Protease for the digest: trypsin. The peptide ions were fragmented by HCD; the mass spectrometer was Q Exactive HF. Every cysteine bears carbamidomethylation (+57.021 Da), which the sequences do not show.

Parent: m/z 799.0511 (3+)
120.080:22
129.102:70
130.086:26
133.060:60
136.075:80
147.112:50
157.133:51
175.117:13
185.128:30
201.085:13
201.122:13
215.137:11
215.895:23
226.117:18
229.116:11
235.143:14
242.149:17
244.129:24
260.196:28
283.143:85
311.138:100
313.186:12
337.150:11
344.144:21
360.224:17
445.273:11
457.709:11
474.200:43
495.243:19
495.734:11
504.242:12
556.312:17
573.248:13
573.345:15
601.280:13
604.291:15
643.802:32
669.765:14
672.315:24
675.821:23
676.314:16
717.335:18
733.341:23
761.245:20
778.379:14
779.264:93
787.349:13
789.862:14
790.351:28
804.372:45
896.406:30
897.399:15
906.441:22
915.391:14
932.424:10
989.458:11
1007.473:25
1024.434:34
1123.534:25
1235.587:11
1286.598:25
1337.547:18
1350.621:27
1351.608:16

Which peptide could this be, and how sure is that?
{"ALQEAHQQTLDDLQAEEDKVN": 0.99}

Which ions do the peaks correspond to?
y1 133.060
y3 360.224
y5 604.291
y6 733.341
y7 804.372
y8 932.424
b2 185.128
b3 313.186
b7 778.379
b8 906.441
b9 1007.473
b9(2+) 504.242
b11 1235.587
b12 1350.621
b12(2+) 675.821
y7-17 787.349
y8-17 915.391
y8-18(2+) 457.709
b9-18(2+) 495.243
b9-17(2+) 495.734
b20-17(2+) 1123.534
a2 157.133
int LDD 344.144